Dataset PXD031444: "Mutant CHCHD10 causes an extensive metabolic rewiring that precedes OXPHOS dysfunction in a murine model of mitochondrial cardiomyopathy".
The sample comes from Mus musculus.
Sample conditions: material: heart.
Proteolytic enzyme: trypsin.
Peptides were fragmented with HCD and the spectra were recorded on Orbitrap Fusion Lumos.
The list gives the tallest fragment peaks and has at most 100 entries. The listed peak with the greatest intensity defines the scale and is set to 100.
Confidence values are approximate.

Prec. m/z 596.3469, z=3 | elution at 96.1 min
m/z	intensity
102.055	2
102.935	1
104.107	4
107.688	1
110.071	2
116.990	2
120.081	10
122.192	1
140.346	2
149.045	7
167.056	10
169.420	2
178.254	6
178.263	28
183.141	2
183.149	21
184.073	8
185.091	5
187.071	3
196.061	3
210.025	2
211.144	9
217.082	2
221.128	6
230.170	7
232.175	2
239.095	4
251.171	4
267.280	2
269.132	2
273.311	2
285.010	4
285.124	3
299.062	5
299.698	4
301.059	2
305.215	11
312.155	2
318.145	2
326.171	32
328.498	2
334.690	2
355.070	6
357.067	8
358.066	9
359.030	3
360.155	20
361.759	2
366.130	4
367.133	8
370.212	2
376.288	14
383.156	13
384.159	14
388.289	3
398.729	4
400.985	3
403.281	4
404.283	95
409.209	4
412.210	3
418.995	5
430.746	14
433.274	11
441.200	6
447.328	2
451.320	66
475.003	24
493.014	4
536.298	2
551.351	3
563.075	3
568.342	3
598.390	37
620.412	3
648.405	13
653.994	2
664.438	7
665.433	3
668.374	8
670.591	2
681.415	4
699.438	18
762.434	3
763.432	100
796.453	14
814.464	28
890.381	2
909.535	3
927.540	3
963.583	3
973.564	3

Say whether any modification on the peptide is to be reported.
Yes (a TMTpro tag on the N-terminus and a TMTpro tag on K10).

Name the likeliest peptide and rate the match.
1) (tmtpro)-VPFDPLDTFK(tmtpro) (0.99)

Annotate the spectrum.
{"451.320": "y1 +K(tmtpro)", "598.390": "y2 +F", "299.698": "y2++", "699.438": "y3 +T", "814.464": "y4 +D", "927.540": "y5 +L", "404.283": "b1 +(tmtpro)-V", "648.405": "b3 +PF", "763.432": "b4 +D", "973.564": "b6 +PL", "796.453": "y4-H2O", "398.729": "y4-H2O++", "909.535": "y5-H2O", "376.288": "a1", "620.412": "a3", "183.149": "PL-CO internal", "211.144": "PL internal", "217.082": "DT internal", "326.171": "DPL internal", "360.155": "PFD internal", "441.200": "DPLD internal", "120.081": "immonium F", "305.215": "intact tag"}

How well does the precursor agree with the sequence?
Error in ppm: +1.5 (calculated m/z 596.3460).

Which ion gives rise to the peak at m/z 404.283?
m/z 404.283, ion b1, the first residue (V), charge 1+.

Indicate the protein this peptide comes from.
Serine protease inhibitor A3N (Serpina3n, Q91WP6), residues 217 to 226.

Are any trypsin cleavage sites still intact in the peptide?
No, none.